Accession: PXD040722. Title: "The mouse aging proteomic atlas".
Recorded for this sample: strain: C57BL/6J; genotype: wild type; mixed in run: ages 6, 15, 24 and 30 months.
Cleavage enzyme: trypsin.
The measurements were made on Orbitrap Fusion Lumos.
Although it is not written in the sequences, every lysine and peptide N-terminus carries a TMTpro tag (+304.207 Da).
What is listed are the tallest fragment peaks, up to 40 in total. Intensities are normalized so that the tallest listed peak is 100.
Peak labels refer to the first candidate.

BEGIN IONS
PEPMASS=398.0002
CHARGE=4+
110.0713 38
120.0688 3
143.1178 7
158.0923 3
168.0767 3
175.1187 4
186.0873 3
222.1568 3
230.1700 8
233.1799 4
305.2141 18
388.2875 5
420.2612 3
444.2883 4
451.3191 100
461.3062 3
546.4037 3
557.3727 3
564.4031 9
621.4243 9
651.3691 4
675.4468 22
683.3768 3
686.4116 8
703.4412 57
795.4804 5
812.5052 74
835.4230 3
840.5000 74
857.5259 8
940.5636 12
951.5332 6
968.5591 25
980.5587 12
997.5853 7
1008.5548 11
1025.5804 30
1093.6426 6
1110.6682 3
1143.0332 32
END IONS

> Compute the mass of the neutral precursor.
1587.972 Da [(m/z − 1.00728) × 4].

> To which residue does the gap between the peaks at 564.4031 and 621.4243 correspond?
The distance between the peaks is 57.0212, which fits the residue mass of glycine (G), 57.0215.

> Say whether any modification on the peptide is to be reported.
No reportable modification.

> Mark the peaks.
110.0713 is imm H | 158.0923 is internal-QG-CO | 186.0873 is internal-QG | 305.2141 is tag ion | 451.3191 is y1 | 546.4037 is a2 | 557.3727 is b2-NH3 | 564.4031 is y2 | 621.4243 is y3 | 675.4468 is a3 | 686.4116 is b3-NH3 | 703.4412 is b3 | 812.5052 is a4 | 840.5000 is b4 | 940.5636 is a5 | 951.5332 is b5-NH3 | 968.5591 is b5 | 997.5853 is a6 | 1008.5548 is b6-NH3 | 1025.5804 is b6

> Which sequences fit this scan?
- RLEHQGIK	99%

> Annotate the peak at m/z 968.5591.
Ion: b5. m/z: 968.5591. Corresponds to the first 5 residues (RLEHQ), charge 1+.